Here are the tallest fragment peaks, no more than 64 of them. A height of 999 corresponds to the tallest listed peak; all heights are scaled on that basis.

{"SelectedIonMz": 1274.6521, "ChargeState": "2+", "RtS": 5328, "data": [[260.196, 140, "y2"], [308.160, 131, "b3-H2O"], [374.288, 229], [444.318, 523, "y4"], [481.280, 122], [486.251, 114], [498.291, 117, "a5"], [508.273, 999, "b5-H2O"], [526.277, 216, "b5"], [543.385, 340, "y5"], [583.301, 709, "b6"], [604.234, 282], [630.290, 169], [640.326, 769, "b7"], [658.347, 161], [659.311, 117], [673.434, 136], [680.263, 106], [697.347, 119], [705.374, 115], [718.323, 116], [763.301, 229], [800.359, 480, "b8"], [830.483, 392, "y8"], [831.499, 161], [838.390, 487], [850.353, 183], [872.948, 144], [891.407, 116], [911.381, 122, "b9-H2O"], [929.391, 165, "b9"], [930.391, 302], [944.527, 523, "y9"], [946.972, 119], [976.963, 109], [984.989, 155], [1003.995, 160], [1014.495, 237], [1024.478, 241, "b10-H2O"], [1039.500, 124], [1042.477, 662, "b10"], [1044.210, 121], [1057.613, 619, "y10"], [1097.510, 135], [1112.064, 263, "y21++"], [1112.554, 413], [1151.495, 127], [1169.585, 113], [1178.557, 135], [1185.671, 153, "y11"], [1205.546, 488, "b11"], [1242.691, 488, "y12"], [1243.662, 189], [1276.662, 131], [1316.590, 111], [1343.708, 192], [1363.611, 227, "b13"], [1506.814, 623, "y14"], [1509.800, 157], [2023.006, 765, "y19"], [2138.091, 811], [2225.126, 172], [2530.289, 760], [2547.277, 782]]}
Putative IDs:
- [Gln->pyro-Glu]-QTISLGGC[Carbamidomethyl]EIYTGQLNGTEVALLK: almost certain
Modifications: cyclisation to pyroglutamate on the N-terminus and carbamidomethylation on C8
Intensity explained: 54%
Backbone bonds with an ion: 16 of 23
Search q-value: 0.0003
From protein: 5'-methylthioadenosine/S-adenosylhomocysteine nucleosidase (mtnN, P0AF14)
Residues: 24-47

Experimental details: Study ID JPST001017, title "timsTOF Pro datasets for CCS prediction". The biological material was derived from Escherichia coli. Protein digestion was performed with trypsin. Acquired on timsTOF Pro.